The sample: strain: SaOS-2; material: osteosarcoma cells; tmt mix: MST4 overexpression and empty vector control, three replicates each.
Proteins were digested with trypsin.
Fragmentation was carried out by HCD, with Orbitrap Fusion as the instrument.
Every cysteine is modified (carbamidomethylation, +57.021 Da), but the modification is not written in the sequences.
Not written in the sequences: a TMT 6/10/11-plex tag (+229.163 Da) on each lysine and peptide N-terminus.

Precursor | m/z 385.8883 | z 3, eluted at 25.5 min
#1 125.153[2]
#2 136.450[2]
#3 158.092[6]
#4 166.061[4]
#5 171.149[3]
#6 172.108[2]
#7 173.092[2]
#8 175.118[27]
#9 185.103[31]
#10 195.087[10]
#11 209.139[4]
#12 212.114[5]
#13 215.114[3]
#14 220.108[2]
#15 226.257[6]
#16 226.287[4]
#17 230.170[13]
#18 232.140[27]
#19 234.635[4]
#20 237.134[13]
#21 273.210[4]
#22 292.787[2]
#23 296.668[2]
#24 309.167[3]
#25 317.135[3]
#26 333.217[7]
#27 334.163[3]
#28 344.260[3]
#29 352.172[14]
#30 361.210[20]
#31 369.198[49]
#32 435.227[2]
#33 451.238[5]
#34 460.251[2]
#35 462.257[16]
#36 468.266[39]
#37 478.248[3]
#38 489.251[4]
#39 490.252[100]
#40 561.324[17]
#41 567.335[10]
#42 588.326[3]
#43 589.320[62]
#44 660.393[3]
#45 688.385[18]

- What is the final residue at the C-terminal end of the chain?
  R (arginine).

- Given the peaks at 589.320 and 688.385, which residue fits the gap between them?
  The two peaks differ by 99.065; this matches valine (V), residue mass 99.068.

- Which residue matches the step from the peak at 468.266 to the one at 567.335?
  It works out to 99.069, which fits valine (V) (residue mass 99.068).

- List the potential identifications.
  MEVVVHGR
How sure: 0.99

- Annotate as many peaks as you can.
  158.092  y1-NH3
175.118  y1
185.103  y3(2+)
195.087  int. HG
209.139  int. VH-CO
215.114  y2-NH3
230.170  cleaved tag
232.140  y2
234.635  y4(2+)
237.134  int. VH
333.217  a1
352.172  y3-NH3
361.210  b1
369.198  y3
451.238  y4-NH3
462.257  a2
468.266  y4
490.252  b2
561.324  a3
567.335  y5
589.320  b3
660.393  a4
688.385  b4

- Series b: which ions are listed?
  b1, b2, b3 and b4.

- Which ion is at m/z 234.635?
  The peak at m/z 234.635 is assigned to y4(2+), which represents the last 4 residues (VHGR), charge 2+.

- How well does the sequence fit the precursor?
  The computed m/z is 385.8884; the error is therefore -0.2 ppm.